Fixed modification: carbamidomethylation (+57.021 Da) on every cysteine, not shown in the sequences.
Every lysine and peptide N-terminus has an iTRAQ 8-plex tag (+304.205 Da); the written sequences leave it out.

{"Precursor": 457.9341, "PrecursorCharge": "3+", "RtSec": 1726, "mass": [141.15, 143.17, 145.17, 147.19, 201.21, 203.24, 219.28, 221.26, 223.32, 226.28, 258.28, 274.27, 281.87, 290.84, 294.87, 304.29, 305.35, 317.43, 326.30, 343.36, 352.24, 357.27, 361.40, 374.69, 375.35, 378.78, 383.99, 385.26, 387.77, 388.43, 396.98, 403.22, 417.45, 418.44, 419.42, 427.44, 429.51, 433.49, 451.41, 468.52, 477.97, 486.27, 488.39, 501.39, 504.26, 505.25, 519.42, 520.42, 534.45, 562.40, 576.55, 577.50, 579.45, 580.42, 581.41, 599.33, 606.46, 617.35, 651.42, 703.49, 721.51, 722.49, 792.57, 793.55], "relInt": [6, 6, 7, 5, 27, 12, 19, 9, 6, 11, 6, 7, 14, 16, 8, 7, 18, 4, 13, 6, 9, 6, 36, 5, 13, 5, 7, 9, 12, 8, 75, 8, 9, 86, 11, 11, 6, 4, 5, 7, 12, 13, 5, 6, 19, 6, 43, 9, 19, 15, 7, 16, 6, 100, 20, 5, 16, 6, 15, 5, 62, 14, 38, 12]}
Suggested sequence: LTSDAEK
Match confidence: 0.99
Mods: only the fixed ones
Error: -4.5 ppm
Share of listed intensity explained: 66%
Stretches of unproven order: none
Explained peaks:
451.41,y1
226.28,y1(2+)
580.42,y2
290.84,y2(2+)
651.42,y3
326.30,y3(2+)
383.99,y4(2+)
427.44,y5(2+)
477.97,y6(2+)
418.44,b1
519.42,b2
606.46,b3
721.51,b4
361.40,b4(2+)
792.57,b5
396.98,b5(2+)
562.40,y2-H2O
501.39,b2-H2O
703.49,b4-H2O
352.24,b4-H2O(2+)
387.77,b5-H2O(2+)
419.42,b1 M+1
520.42,b2 M+1
581.41,y2 M+1
722.49,b4 M+1
793.55,b5 M+1

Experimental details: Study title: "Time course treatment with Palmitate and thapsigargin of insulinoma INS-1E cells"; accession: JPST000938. Sample: Rattus rattus. Rat INS-1E insulinoma cells were treated with palmitate or thapsigargin over a time course (0, 4, 16, 24 h) in biological duplicate, each set labelled with iTRAQ 8-plex. The study maps the beta-cell proteome response to lipotoxicity and ER stress. The sample: material: INS-1E insulinoma cells; strain: INS-1E. Digestion was done with trypsin. Instrument: LTQ Orbitrap Velos; fragmentation: CID. The fragment scans are low resolution (about ±0.5 m/z).